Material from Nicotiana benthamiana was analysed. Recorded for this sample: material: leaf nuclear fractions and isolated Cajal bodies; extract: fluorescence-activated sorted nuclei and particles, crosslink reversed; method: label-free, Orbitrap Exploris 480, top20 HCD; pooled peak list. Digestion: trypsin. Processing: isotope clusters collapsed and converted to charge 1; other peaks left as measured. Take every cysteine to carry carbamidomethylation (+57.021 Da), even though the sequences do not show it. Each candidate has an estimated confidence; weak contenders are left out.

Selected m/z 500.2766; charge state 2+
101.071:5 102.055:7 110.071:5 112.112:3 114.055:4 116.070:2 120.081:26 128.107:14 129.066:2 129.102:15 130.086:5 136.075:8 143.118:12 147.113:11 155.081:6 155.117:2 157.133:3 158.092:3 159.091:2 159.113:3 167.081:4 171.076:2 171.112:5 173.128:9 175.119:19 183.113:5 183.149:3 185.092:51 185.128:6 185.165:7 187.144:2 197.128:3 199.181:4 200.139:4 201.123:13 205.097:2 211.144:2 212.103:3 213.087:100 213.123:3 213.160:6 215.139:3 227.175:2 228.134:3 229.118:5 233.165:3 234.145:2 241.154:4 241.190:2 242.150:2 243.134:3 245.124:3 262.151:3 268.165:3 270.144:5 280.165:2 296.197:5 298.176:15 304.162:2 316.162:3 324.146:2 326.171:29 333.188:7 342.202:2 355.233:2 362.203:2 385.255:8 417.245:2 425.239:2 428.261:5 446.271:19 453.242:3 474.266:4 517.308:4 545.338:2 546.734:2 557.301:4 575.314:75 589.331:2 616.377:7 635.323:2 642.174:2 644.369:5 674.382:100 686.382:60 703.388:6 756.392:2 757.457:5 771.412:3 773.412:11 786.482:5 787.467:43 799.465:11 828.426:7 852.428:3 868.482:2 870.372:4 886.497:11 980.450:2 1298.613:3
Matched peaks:
- y1, 175.119
- y2, 262.151
- y3, 333.188
- y4, 446.271
- y5, 575.314
- y6, 674.382
- y7, 787.467
- b2, 213.087
- b3, 326.171
- b4, 425.239
- y1-NH3, 158.092
- y2-NH3, 245.124
- y3-NH3, 316.162
- y4-H2O, 428.261
- y5-H2O, 557.301
- a1, 114.055
- a2, 185.092
- a3, 298.176
- int. AL-CO, 157.133
- int. AL, 185.128
- int. LV-CO, 185.165
- int. VE-CO, 201.123
- int. LV, 213.160
- int. EI-CO, 215.139
- int. VE, 229.118
- int. EI, 243.134
- int. LVE, 342.202
- imm. E, 102.055
Best hit: (+26.02)-DALVEIASR
Assignment confidence: highly likely
Mods: an acetaldehyde adduct on the N-terminus
Theoretical neutral mass: 998.5397 Da
Intensity explained: 58%
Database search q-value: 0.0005
Observed mass: 998.539 Da